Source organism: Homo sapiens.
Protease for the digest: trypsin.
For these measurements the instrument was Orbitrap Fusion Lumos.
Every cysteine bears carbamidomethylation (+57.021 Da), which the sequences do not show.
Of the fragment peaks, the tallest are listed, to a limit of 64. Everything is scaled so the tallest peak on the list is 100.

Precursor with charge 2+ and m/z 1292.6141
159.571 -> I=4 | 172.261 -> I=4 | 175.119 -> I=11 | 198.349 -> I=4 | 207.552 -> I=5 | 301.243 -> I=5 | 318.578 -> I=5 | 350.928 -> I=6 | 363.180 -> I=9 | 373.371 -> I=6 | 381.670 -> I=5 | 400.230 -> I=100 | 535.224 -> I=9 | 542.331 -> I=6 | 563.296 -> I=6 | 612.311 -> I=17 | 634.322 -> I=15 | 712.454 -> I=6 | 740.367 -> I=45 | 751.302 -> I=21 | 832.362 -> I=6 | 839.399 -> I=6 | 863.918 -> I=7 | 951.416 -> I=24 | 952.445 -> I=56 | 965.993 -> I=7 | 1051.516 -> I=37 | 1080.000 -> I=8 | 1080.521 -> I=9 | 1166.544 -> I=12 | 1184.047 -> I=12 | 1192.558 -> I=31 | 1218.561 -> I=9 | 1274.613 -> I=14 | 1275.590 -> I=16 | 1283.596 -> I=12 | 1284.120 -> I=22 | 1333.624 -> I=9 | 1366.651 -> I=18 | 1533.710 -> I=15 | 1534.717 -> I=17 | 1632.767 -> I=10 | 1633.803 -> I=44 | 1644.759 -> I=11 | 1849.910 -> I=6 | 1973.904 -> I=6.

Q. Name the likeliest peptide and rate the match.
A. SLPAGHGDTDGPISLDVPDGAPDPQR (confident, 99%)

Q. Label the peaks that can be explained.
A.
mz,ion
175.119,y_1
400.230,y_3
612.311,y_5
740.367,y_7
952.445,y_9
1051.516,y_10
1166.544,y_11
1366.651,y_13
1633.803,y_16
1849.910,y_18
1080.000,y_21^2
1192.558,y_24^2
563.296,b_6
951.416,b_10
1218.561,b_13
1533.710,b_16
1632.767,b_17
1184.047,y_24-17^2
1283.596,parent-18^2
1284.120,parent-17^2
363.180,internal-PAGH
535.224,internal-PAGHGD
1534.717,b_16+i

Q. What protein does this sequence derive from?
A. Transmembrane and coiled-coil domains protein 2 (TMCC2, O75069), residues 259 to 284.